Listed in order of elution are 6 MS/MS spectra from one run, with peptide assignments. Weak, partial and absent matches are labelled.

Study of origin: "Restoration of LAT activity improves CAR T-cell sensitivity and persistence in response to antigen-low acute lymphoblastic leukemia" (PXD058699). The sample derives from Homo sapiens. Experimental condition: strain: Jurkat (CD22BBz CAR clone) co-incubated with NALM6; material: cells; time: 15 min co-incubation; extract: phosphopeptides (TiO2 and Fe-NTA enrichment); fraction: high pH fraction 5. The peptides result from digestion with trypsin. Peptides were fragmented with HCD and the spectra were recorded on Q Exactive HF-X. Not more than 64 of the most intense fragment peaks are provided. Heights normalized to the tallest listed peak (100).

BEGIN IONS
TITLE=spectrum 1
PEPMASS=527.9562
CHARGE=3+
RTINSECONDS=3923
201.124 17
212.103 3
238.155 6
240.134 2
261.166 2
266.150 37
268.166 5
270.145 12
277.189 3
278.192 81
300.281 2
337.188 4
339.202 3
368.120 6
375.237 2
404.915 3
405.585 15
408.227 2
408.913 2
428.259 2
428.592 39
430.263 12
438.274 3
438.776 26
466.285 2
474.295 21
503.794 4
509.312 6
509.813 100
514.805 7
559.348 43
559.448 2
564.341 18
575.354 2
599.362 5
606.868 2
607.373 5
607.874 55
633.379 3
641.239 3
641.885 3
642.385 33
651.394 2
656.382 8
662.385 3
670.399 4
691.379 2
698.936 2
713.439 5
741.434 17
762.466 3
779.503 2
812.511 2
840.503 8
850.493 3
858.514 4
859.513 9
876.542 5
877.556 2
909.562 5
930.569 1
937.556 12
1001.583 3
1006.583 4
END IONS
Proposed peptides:
- SLS[Phospho]PVAAPPLR[Label:13C(6)]EPR[Label:13C(6)]	0.99
Peak identities:
m/z 278.192: y2
m/z 876.542: y7
m/z 438.776: y7^2
m/z 474.295: y8^2
m/z 509.813: y9^2
m/z 559.348: y10^2
m/z 607.874: y11^2
m/z 405.585: y11^3
m/z 691.379: y12^2
m/z 201.124: b2
m/z 368.120: b3
m/z 261.166: y2-NH3
m/z 762.466: y6-NH3
m/z 859.513: y7-NH3
m/z 430.263: y7-NH3^2
m/z 599.362: y11-NH3^2
m/z 642.385: y12-H3PO4^2
m/z 270.145: b3-H3PO4
m/z 240.134: int(AAP)
m/z 266.150: int(APP)
m/z 268.166: int(PVA)
m/z 337.188: int(AAPP)
m/z 339.202: int(PVAA)

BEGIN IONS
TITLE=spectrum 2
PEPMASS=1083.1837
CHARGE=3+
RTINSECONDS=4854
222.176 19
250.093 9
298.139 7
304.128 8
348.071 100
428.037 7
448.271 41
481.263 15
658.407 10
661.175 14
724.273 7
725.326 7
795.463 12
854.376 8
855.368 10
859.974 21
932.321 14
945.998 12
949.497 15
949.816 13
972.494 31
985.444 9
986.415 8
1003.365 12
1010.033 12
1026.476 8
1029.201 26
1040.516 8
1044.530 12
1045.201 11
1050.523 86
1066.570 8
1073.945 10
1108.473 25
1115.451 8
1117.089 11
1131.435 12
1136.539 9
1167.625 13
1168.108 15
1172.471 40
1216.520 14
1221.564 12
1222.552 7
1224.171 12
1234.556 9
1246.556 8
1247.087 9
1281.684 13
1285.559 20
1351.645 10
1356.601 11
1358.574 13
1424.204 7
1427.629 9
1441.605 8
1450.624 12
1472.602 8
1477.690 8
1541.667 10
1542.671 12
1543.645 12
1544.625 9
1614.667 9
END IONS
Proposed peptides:
- S[Phospho]FSM[Oxidation]HDLTTIQGDEPVGQR[Label:13C(6)]PYQPLPEAK[Label:2H(4)]	0.75
- SFS[Phospho]M[Oxidation]HDLTTIQGDEPVGQR[Label:13C(6)]PYQPLPEAK[Label:2H(4)]	0.10
Peak identities, taking the likeliest candidate:
m/z 222.176: y2
m/z 448.271: y4
m/z 658.407: y6
m/z 795.463: y14^2
m/z 859.974: y15^2
m/z 945.998: y17^2
m/z 1010.033: y18^2
m/z 1066.570: y19^2
m/z 1117.089: y20^2
m/z 1167.625: y21^2
m/z 1224.171: y22^2
m/z 1281.684: y23^2
m/z 304.128: b3-H3PO4
m/z 1222.552: b21-H2O^2
m/z 1351.645: b24-H3PO4^2
m/z 1050.523: parent-H3PO4^3
m/z 298.139: int(PEA)

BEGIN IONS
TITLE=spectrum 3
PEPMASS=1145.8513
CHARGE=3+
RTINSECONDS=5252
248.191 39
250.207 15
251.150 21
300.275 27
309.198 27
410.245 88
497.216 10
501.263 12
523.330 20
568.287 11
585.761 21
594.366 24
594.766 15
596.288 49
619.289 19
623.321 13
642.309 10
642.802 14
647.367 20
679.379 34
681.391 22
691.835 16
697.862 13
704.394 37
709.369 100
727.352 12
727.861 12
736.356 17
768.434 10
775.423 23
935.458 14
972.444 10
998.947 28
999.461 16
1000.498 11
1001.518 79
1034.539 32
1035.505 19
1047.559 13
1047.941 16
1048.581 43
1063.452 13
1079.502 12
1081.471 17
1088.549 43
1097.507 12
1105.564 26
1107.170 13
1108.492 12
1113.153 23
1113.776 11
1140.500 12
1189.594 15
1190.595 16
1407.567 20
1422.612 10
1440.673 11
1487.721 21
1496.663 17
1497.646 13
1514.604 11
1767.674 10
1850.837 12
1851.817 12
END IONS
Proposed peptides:
- HLDMVLPEVASSC[Carbamidomethyl]GPSTS[Phospho]PSNTSPEAGPSSQPK[Label:2H(4)]	0.50
- HLDMVLPEVASSC[Carbamidomethyl]GPS[Phospho]TSPSNTSPEAGPSSQPK[Label:2H(4)]	0.15
- HLDMVLPEVAS[Phospho]SC[Carbamidomethyl]GPSTSPSNTSPEAGPSSQPK[Label:2H(4)]	0.10
- HLDMVLPEVASSC[Carbamidomethyl]GPST[Phospho]SPSNTSPEAGPSSQPK[Label:2H(4)]	0.10
Peak identities, taking the likeliest candidate:
m/z 248.191: y2
m/z 647.367: y6
m/z 704.394: y7
m/z 775.423: y8
m/z 1001.518: y10
m/z 501.263: y10^2
m/z 1088.549: y11
m/z 1189.594: y12
m/z 1487.721: y15
m/z 998.947: y20^2
m/z 251.150: b2
m/z 497.216: b4
m/z 596.288: b5
m/z 709.369: b6
m/z 935.458: b8
m/z 1034.539: b9
m/z 1105.564: b10
m/z 1496.663: b14
m/z 1850.837: b18-H3PO4
m/z 568.287: a5
m/z 1190.595: y12 13C

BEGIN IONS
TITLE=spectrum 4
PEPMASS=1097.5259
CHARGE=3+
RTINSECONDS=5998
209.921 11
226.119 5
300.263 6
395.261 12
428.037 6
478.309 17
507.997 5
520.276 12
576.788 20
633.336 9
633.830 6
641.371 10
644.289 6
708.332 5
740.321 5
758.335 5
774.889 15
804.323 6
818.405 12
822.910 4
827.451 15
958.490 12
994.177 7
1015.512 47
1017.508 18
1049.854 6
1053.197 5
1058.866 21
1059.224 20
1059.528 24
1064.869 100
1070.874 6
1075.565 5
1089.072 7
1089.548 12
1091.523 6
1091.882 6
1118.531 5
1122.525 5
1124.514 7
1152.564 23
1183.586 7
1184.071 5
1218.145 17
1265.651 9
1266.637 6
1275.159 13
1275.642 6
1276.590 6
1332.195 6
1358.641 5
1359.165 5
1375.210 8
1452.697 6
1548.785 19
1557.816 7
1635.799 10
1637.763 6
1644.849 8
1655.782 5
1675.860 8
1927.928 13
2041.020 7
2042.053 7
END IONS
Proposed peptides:
- S[Phospho]GSTESLNPR[Label:13C(6)]PQTTISPADLHGMWYPTVR[Label:13C(6)]	0.45
- SGS[Phospho]TESLNPR[Label:13C(6)]PQTTISPADLHGMWYPTVR[Label:13C(6)]	0.30
- SGST[Phospho]ESLNPR[Label:13C(6)]PQTTISPADLHGMWYPTVR[Label:13C(6)]	0.15
Peak identities, taking the likeliest candidate:
m/z 478.309: y4
m/z 641.371: y5
m/z 827.451: y6
m/z 958.490: y7
m/z 1015.512: y8
m/z 1152.564: y9
m/z 576.788: y9^2
m/z 1265.651: y10
m/z 633.336: y10^2
m/z 1548.785: y13
m/z 774.889: y13^2
m/z 1635.799: y14
m/z 818.405: y14^2
m/z 1218.145: y21^2
m/z 1275.159: y22^2
m/z 1375.210: y24^2
m/z 1655.782: b15
m/z 1266.637: y22-NH3^2
m/z 644.289: b7-H3PO4
m/z 758.335: b8-H3PO4
m/z 1017.508: b10-H3PO4
m/z 1557.816: b15-H3PO4
m/z 1637.763: b15-H2O
m/z 1644.849: b16-H3PO4
m/z 822.910: b16-H3PO4^2
m/z 1927.928: b19-H3PO4
m/z 2041.020: b20-H3PO4
m/z 1089.548: b21-H3PO4^2
m/z 1183.586: b23-H3PO4^2
m/z 1064.869: parent-H3PO4^3
m/z 1091.523: parent-H2O^3
m/z 226.119: int(PQ)

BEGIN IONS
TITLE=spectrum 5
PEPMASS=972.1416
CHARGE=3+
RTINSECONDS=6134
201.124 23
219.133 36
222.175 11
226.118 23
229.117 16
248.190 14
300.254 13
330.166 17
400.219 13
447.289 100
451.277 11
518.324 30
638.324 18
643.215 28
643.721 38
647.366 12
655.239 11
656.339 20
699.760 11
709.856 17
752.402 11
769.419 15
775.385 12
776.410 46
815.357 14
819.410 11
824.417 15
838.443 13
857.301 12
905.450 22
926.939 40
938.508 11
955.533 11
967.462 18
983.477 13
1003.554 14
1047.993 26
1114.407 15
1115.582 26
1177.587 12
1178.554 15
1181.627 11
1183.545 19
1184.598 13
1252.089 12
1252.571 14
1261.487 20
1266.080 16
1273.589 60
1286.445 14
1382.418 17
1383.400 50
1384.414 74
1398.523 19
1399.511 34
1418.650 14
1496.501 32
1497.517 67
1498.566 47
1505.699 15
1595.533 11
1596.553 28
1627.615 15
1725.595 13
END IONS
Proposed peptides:
- LSAQGQAISVVGSLSSM[Oxidation]S[Phospho]PLEEEAPQAK[Label:2H(4)]	0.90
- LSAQGQAISVVGSLSS[Phospho]M[Oxidation]SPLEEEAPQAK[Label:2H(4)]	0.05
Peak identities, taking the likeliest candidate:
m/z 222.175: y2
m/z 447.289: y4
m/z 518.324: y5
m/z 647.366: y6
m/z 776.410: y7
m/z 905.450: y8
m/z 1115.582: y10
m/z 201.124: b2
m/z 400.219: b4
m/z 656.339: b7
m/z 769.419: b8
m/z 955.533: b10
m/z 1184.598: y11-H3PO4
m/z 1505.699: y14-H3PO4
m/z 638.324: b7-H2O
m/z 752.402: b8-NH3
m/z 838.443: b9-H2O
m/z 938.508: b10-NH3
m/z 1181.627: b13-NH3

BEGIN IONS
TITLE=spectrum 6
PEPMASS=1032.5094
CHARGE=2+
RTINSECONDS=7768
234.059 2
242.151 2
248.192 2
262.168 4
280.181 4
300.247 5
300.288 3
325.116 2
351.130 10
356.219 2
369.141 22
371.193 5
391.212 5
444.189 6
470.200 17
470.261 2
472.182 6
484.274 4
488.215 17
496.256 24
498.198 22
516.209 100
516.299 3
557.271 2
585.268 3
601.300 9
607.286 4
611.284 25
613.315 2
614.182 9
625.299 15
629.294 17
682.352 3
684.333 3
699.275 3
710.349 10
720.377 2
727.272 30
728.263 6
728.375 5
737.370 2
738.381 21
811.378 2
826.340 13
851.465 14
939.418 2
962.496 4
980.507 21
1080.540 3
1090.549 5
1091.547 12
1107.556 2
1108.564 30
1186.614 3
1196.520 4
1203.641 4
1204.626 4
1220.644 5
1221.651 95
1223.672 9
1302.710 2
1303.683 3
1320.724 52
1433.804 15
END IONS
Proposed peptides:
- QSTS[Phospho]FLVLQEILESEEK[Label:2H(4)]	0.50
- QST[Phospho]SFLVLQEILESEEK[Label:2H(4)]	0.30
- QS[Phospho]TSFLVLQEILESEEK[Label:2H(4)]	0.20
Peak identities, taking the likeliest candidate:
m/z 280.181: y2
m/z 496.256: y4
m/z 625.299: y5
m/z 738.381: y6
m/z 851.465: y7
m/z 980.507: y8
m/z 1108.564: y9
m/z 1221.651: y10
m/z 1320.724: y11
m/z 1433.804: y12
m/z 262.168: y2-H2O
m/z 391.212: y3-H2O
m/z 607.286: y5-H2O
m/z 720.377: y6-H2O
m/z 962.496: y8-H2O
m/z 1090.549: y9-H2O
m/z 1091.547: y9-NH3
m/z 1203.641: y10-H2O
m/z 1204.626: y10-NH3
m/z 1302.710: y11-H2O
m/z 1303.683: y11-NH3
m/z 614.182: b5-NH3
m/z 727.272: b6-NH3
m/z 826.340: b7-NH3
m/z 939.418: b8-NH3
m/z 1196.520: b10-NH3
m/z 242.151: int(LQ)
m/z 356.219: int(EIL)
m/z 371.193: int(LQE)
m/z 470.261: int(VLQE)
m/z 484.274: int(LQEI)